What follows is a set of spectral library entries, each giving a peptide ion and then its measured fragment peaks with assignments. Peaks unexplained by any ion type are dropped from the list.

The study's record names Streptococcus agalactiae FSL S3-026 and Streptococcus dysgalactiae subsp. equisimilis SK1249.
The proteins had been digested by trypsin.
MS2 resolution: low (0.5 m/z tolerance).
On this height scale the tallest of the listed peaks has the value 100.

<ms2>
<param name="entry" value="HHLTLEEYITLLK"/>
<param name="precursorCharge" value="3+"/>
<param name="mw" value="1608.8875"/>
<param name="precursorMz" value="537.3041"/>
<mzs>366.27 373.27 375.79 421.87 430.86 440.24 474.33 475.35 489.28 503.37 504.65 512.44 568.94 587.42 588.40 602.32 603.37 619.59 667.06 675.96 731.41 732.62 750.43 751.43 860.51 879.52 880.53 1008.58</mzs>
<intensities>65 12 23 15 100 8 39 14 11 22 18 87 61 45 19 24 10 25 31 29 14 97 50 21 11 26 12 8</intensities>
<annotation>"b6++" "y3+" "y6++" "b7-H2O++" "b7++" "y7++" "y4+" "y4+ isotope" "b4+" "b8-H2O++" "y8++" "b8++" "b9++" "y5+" "y5+ isotope" "b5+" "b5+ isotope" "b10++" "b11-H2O++" "b11++" "b6+" "b12++" "y6+" "y6+ isotope" "b7+" "y7+" "y7+ isotope" "y8+"</annotation>
</ms2>
Chance of being right: 0.99

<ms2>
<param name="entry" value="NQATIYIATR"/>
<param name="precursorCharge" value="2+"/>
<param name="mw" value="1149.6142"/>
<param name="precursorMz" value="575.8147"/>
<mzs>226.04 243.04 276.07 297.10 314.10 347.21 397.20 398.14 415.16 416.23 460.32 461.26 510.23 518.85 528.24 529.26 566.94 623.32 624.34 674.33 691.35 692.31 736.39 737.46 786.46 787.41 804.40 805.38 837.47 838.47 858.50 859.48 875.43 876.52 890.47 908.48 909.48 976.46 977.53</mzs>
<intensities>6 26 19 3 18 18 2 3 15 3 13 4 25 3 11 2 100 43 16 3 8 2 23 8 2 3 9 4 34 17 6 3 19 6 3 62 39 4 2</intensities>
<annotation>"b2-NH3+" "b2+" "y2+" "b3-NH3+" "b3+" "y3+" "b4-H2O+" "b4-NH3+" "b4+" "b4+ isotope" "y4+" "y4+ isotope" "b5-H2O+" "y9++" "b5+" "b5+ isotope" "precursor-H2O++" "y5+" "y5+ isotope" "b6-NH3+" "b6+" "b6+ isotope" "y6+" "y6+ isotope" "b7-H2O+" "b7-NH3+" "b7+" "b7+ isotope" "y7+" "y7+ isotope" "b8-NH3+" "b8-NH3+ isotope" "b8+" "b8+ isotope" "y8-H2O+" "y8+" "y8+ isotope" "b9+" "b9+ isotope"</annotation>
</ms2>
Chance of being right: 0.99

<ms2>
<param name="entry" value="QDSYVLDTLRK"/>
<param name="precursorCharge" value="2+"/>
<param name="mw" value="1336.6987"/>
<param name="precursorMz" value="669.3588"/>
<mzs>517.39 518.41 548.06 632.37 633.41 660.75 745.53 746.51 821.39 822.38</mzs>
<intensities>8 2 16 3 1 100 3 2 3 2</intensities>
<annotation>"y4+" "y4+ isotope" "y9++" "y5+" "y5+ isotope" "precursor-H2O++" "y6+" "y6+ isotope" "b7+" "b7+ isotope"</annotation>
</ms2>
Chance of being right: 0.99

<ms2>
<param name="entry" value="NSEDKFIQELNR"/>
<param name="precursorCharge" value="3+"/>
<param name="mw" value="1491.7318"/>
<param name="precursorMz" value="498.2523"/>
<mzs>202.06 289.10 330.30 402.21 403.32 417.62 460.44 481.84 531.24 532.25 546.33 581.67 646.56 659.33 660.33 690.16 721.34 834.44</mzs>
<intensities>14 6 20 16 6 10 16 39 36 14 11 40 100 24 9 18 6 7</intensities>
<annotation>"b2+" "y2+" "y5++" "y3+" "y3+ isotope" "b7++" "y7++ or y11+++" "b8++" "y4+" "y4+ isotope" "b9++" "y9++" "y10++" "y5+" "y5+ isotope" "y11++" "b6+" "b7+"</annotation>
</ms2>
Chance of being right: 0.99

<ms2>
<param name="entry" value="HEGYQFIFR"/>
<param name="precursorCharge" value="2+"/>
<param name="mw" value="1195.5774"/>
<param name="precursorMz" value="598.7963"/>
<mzs>239.06 249.07 267.07 306.19 322.16 435.36 487.21 488.19 590.00 615.27 616.33 710.41 711.45 762.32 873.49 874.60 875.56 876.54 930.49 931.48 1022.46 1023.54 1059.51 1060.55</mzs>
<intensities>4 17 37 4 6 4 6 2 47 4 2 9 5 3 7 4 8 4 100 53 5 3 33 22</intensities>
<annotation>"a2+" "b2-H2O+" "b2+" "b3-H2O+" "y2+" "y3+" "b4+" "b4+ isotope" "precursor-H2O++" "b5+" "b5+ isotope" "y5+" "y5+ isotope" "b6+" "y6+" "y6+ isotope" "b7+" "b7+ isotope" "y7+" "y7+ isotope" "b8+" "b8+ isotope" "y8+" "y8+ isotope"</annotation>
</ms2>
Chance of being right: 0.99

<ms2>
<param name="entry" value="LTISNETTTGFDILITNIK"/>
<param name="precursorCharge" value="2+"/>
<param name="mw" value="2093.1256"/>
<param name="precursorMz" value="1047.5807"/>
<mzs>374.25 475.31 476.32 588.43 589.38 701.49 702.47 814.57 884.29 929.61 930.63 940.70 943.61 944.56 961.58 1018.67 1076.68 1077.76 1133.72 1134.69 1234.73 1235.78 1335.87 1336.85 1375.70 1376.78 1393.71 1394.85 1436.91 1437.85 1488.78 1506.79 1507.74 1601.89 1619.97 1620.94</mzs>
<intensities>12 72 17 54 18 67 31 19 29 48 26 29 31 18 14 15 29 24 100 64 66 48 39 28 20 16 21 16 50 32 20 17 13 32 31 22</intensities>
<annotation>"y3+" "y4+" "y4+ isotope" "y5+" "y5+ isotope" "y6+" "y6+ isotope" "y7+" "y16++" "y8+" "y8+ isotope" "y17++" "b9-H2O+" "b9-H2O+ isotope" "b9+" "b10+" "y9+" "y9+ isotope" "y10+" "y10+ isotope" "y11+" "y11+ isotope" "y12+" "y12+ isotope" "b13-H2O+" "b13-H2O+ isotope" "b13+" "b13+ isotope" "y13+" "y13+ isotope" "b14-H2O+" "b14+" "b14+ isotope" "b15-H2O+" "b15+" "b15+ isotope"</annotation>
</ms2>
Chance of being right: 0.90